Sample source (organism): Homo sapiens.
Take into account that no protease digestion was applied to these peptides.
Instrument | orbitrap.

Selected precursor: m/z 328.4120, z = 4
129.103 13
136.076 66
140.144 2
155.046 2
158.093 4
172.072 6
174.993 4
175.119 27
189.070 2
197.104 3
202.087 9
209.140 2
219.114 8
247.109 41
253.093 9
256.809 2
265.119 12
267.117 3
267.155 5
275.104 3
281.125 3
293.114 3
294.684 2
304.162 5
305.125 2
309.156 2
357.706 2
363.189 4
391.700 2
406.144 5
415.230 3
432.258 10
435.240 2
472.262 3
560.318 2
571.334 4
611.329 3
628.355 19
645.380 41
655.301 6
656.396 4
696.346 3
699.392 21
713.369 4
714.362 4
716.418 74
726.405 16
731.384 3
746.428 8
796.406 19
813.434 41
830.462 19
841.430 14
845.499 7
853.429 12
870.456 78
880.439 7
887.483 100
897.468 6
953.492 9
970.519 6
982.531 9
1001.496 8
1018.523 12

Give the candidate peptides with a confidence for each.
EYMGNAGRKER (almost certain, 99%)

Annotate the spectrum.
- immonium Y, 136.08
- y1-17, 158.09
- GN internal, 172.07
- y1, 175.12
- MG internal, 189.07
- a2, 265.12
- b2-18, 275.10
- b2, 293.11
- y4(2+), 294.68
- y2, 304.16
- b3-18, 406.14
- y3-17, 415.23
- y3, 432.26
- y8-18(2+), 435.24
- y4-17, 571.33
- y5-17, 628.36
- y5, 645.38
- y6-17, 699.39
- y6, 716.42
- y7-17, 813.43
- y7, 830.46
- y8-17, 870.46
- y8, 887.48
- y9-17, 1001.50
- y9, 1018.52